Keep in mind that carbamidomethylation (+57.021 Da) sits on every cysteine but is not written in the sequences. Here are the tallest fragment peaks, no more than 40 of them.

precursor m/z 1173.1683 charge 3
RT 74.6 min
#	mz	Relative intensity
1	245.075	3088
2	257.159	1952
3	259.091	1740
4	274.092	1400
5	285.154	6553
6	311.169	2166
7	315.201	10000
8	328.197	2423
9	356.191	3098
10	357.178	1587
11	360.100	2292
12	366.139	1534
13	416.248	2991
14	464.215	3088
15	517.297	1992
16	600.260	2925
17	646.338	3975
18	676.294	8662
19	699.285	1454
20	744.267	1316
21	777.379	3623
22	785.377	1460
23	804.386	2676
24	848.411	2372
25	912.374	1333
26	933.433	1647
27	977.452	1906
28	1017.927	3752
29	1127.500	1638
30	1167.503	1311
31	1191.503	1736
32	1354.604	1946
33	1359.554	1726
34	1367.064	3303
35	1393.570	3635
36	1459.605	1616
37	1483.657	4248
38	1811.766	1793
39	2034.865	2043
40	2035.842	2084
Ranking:
  NLENEGKPEDEVEPDDEGKSDEEEKPDMEGK (very likely, 90%)
Mods: none
Monoisotopic mass: 3516.4846 Da
Bonds covered: 11 of 30
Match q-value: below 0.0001
Precursor neutral mass: 3516.483 Da
Peaks accounted for: internal ED 245.075, internal EE 259.091, b3 357.178, internal DDE 360.100, y4 464.215, b5 600.260, y6 676.294, internal PEDEVE 699.285, b7 785.377, y7 804.386, y8 933.433, y18(2+) 1017.927, prec-NH3(3+) 1167.503, y10 1191.503, b12 1354.604, y24(2+) 1367.064, y12 1393.570, y26(2+) 1459.605, b13 1483.657, y18 2034.865

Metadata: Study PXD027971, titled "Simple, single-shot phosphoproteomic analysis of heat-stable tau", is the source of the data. Species in the dataset: Macaca mulatta and Rattus norvegicus. Sample conditions: material: dorsolateral prefrontal cortex; time: 19.5 years of age; age group: aged, low tau phosphorylation; extract: heat-stable fraction, TiO2 phosphopeptide enrichment. Protease for the digest: trypsin. Acquisition instrument: Q Exactive.